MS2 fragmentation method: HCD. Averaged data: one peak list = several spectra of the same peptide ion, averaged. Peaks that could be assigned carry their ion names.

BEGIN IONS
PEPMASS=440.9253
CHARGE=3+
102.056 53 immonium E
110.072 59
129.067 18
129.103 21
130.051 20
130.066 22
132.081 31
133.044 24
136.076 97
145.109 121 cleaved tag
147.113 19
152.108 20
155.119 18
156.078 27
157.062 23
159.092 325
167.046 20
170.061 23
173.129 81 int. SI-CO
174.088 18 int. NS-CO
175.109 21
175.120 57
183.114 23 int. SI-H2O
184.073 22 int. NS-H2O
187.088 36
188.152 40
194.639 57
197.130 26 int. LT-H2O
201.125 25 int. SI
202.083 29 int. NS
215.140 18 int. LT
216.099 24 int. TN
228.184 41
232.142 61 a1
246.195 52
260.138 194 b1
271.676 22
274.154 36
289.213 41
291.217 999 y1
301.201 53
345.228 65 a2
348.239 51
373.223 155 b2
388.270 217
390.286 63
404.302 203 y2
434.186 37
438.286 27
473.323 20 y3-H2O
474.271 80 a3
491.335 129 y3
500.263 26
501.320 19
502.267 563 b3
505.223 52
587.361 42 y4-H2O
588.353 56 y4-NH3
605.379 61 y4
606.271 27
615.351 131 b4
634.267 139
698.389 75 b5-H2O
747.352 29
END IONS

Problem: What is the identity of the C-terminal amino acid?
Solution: K, lysine.

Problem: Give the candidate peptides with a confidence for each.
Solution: [iTRAQ4plex]-DLELTNSIK[iTRAQ4plex] (confidence 0.99)

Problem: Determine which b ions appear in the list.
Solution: b1, b2, b3 and b4.

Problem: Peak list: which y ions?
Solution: y1, y2, y3 and y4.

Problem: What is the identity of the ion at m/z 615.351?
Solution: The m/z 615.351 peak is b4, meaning the first 4 residues (DLEL), charge 1+.